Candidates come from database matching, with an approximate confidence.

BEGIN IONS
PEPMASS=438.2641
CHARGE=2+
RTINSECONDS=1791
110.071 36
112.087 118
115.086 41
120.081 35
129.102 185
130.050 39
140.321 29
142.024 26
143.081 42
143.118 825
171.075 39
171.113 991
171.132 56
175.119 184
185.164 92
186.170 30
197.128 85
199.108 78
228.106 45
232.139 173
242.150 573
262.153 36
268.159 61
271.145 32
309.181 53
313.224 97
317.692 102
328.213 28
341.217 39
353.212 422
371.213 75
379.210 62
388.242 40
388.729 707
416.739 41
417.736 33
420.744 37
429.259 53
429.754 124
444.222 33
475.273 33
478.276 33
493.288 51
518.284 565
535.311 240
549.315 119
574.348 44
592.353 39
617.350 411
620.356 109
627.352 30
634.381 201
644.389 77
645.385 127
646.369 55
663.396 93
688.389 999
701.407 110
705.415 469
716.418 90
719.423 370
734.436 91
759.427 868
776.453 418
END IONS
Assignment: VAAVFRGR
Assignment confidence: confident, 99%
Alternatives: none found
PTMs: none
Share of listed intensity explained: 80%
Backbone bonds with an ion: 7 of 7
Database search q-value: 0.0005
Residues whose order the peaks leave open: none
Marked peaks: 175.119 = y1+, 232.139 = y2+, 388.242 = y3+, 535.311 = y4+, 268.159 = y4++, 634.381 = y5+, 317.692 = y5++, 705.415 = y6+, 353.212 = y6++, 776.453 = y7+, 388.729 = y7++, 171.113 = b2+, 242.150 = b3+, 341.217 = b4+, 644.389 = b6+, 701.407 = b7+, 371.213 = y3-NH3+, 518.284 = y4-NH3+, 617.350 = y5-NH3+, 309.181 = y5-NH3++, 688.389 = y6-NH3+, 759.427 = y7-NH3+, 143.118 = a2+, 313.224 = a4+, 429.259 = parent-H2O++, 429.754 = parent-NH3++, 115.086 = int AA-CO, 143.081 = int AA, 112.087 = imm R-NH3, 120.081 = imm F

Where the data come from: Species in the dataset: Escherichia coli and Homo sapiens. Data were acquired on peptides that had not been treated with a protease. How were the spectra acquired? On Orbitrap Exploris 480, using HCD.